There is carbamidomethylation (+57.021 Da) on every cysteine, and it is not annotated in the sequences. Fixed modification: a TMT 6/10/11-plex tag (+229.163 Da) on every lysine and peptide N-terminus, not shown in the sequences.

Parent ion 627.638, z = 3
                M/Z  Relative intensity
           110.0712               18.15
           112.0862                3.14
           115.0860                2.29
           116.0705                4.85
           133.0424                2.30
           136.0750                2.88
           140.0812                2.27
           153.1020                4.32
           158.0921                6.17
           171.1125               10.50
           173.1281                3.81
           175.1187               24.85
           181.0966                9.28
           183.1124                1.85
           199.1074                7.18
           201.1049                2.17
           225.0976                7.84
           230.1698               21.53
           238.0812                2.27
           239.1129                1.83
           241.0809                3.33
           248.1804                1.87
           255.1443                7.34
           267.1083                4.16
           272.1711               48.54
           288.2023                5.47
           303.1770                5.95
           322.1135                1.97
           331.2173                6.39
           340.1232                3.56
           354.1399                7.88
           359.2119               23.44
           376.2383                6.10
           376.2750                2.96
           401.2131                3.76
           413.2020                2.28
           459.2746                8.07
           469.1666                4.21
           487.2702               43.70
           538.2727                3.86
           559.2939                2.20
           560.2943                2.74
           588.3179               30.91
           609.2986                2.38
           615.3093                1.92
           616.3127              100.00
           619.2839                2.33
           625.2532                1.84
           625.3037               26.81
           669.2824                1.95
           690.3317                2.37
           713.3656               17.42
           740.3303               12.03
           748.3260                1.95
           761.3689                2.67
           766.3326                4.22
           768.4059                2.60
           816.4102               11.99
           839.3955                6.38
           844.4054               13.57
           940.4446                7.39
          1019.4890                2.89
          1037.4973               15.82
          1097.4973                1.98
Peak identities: 175.1187 [y1] | 272.1711 [y2] | 401.2131 [y3] | 538.2727 [y4] | 625.3037 [y5] | 740.3303 [y6] | 839.3955 [y7] | 940.4446 [y8] | 1037.4973 [y9] | 359.2119 [b1] | 487.2702 [b2] | 616.3127 [b3] | 713.3656 [b4] | 844.4054 [b5] | 158.0921 [y1-NH3] | 255.1443 [y2-NH3] | 1019.4890 [y9-H2O] | 331.2173 [a1] | 459.2746 [a2] | 588.3179 [a3] | 816.4102 [a5] | 171.1125 [internal PT-CO] | 181.0966 [internal PT-H2O] | 199.1074 [internal PT] | 225.0976 [internal SH] | 239.1129 [internal HE-CO] | 267.1083 [internal HE] | 322.1135 [internal DSH-H2O] | 340.1232 [internal DSH] | 354.1399 [internal SHE] | 413.2020 [internal PTVD] | 469.1666 [internal DSHE] | 110.0712 [H immonium] | 112.0862 [R-NH3 immonium] | 230.1698 [whole tag]
Matches:
1. EQEPMPTVDSHEPR [99%]
Modified residues: only the fixed ones
Monoisotopic mass: 1879.8937 Da
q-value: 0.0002
Protein: Jupiter microtubule associated homolog 2 (JPT2, Q9H910)
Protein's organism: Homo sapiens
Measured neutral mass: 1879.892 Da
Order taken from the database: none

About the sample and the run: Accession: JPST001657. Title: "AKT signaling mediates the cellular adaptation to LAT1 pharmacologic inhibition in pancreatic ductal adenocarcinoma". The biological source of the sample is Homo sapiens. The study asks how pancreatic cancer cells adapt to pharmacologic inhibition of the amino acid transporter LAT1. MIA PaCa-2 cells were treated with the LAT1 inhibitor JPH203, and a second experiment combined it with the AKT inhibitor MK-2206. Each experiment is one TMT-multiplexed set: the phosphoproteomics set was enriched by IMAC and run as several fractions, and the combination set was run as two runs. Sample conditions: strain: MIA PaCa-2; material: cells. Enzyme: trypsin. Measured on Q Exactive.